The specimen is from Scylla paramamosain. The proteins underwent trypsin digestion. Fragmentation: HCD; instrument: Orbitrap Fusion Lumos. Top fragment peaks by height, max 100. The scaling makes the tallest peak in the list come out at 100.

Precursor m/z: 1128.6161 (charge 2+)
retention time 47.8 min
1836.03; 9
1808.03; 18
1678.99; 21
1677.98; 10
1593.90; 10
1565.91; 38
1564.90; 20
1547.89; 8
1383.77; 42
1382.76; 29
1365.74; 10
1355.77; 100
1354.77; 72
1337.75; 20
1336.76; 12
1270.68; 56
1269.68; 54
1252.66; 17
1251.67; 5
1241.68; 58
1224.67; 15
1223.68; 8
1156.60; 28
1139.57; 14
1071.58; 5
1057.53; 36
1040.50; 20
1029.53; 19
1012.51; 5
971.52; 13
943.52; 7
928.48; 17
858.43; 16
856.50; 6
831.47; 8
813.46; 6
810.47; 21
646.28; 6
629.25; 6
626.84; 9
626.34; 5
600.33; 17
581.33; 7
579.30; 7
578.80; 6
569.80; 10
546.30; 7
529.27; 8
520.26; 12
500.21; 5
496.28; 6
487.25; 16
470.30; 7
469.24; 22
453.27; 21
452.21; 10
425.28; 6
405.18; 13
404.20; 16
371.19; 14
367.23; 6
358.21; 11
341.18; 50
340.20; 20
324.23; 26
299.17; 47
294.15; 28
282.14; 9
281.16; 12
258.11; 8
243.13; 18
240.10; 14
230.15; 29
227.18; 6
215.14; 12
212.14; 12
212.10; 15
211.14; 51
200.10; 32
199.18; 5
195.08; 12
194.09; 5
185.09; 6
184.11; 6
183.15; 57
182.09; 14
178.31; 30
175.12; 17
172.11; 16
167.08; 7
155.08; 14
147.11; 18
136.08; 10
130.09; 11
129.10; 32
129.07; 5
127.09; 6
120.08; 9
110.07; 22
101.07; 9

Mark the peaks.
y1 +K	147.11
y2 +M(ox)	294.15
b2 +QA	200.10
b3 +V	299.17
b6 +ITS	600.33
b8 +GR	813.46
b9 +D	928.48
b10 +E	1057.53
b10(2+)	529.27
b11 +V	1156.60
b11(2+)	578.80
b12 +L	1269.68
b13 +I	1382.76
y1-H2O	129.10
y1-NH3	130.09
y2-CH4SO	230.15
y3-CH4SO	358.21
y3-H2O	404.20
y3-NH3	405.18
y4-CH4SO	487.25
y7-CH4SO	810.47
b2-H2O	182.09
b3-H2O	281.16
b3-NH3	282.14
b5-NH3	496.28
b10-NH3	1040.50
b10-H2O(2+)	520.26
b11-NH3	1139.57
b11-H2O(2+)	569.80
b12-H2O	1251.67
b12-NH3	1252.66
b12-H2O(2+)	626.34
b13-NH3	1365.74
a1	101.07
a2	172.11
a10	1029.53
a12	1241.68
a13	1354.77
internal LIP	324.23
internal LEQ	371.19
internal PILE	453.27
internal PILEQ	581.33
b11(2+) 13C	579.30
b12 13C	1270.68
a13 13C	1355.77
b13 13C	1383.77

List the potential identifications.
- QAVITSGRDEVLIPILEQM(ox)K (confident)

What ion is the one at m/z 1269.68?
You are looking at b12 at m/z 1269.68, which corresponds to the first 12 residues (QAVITSGRDEVL), charge 1+.

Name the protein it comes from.
Clotting protein (A0A3G1VUM8), residues 430 to 449 (not unique: other genes encoding it, 1).

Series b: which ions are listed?
b2, b3, b6, b8, b9, b10, b11, b12 and b13.

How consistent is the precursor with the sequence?
The m/z should be 1128.6170 in theory, so the error is -0.8 ppm.